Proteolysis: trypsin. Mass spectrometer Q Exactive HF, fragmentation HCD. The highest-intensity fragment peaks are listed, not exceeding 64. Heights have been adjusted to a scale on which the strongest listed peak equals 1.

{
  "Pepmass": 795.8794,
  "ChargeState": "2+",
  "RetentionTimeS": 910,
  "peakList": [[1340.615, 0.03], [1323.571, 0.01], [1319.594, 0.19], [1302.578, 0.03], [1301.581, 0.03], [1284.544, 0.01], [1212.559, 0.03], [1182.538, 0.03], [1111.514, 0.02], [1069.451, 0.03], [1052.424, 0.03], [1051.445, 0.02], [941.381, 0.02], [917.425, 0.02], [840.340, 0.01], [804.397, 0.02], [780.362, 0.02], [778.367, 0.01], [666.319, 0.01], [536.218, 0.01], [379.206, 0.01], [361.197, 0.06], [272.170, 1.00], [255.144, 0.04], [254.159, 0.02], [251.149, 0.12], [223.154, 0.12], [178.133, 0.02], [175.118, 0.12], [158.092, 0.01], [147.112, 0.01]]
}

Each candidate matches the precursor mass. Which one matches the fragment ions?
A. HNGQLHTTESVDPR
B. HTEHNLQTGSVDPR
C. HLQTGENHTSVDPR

C = HLQTGENHTSVDPR.

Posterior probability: 0.99
Labelled peaks: 175.118 (y_1), 272.170 (y_2), 1111.514 (y_10), 1212.559 (y_11), 1340.615 (y_12), 251.149 (b_2), 379.206 (b_3), 666.319 (b_6), 780.362 (b_7), 917.425 (b_8), 1319.594 (b_12), 158.092 (y_1-NH3), 254.159 (y_2-H2O), 255.144 (y_2-NH3), 361.197 (b_3-H2O), 1301.581 (b_12-H2O), 1302.578 (b_12-NH3), 223.154 (a_2)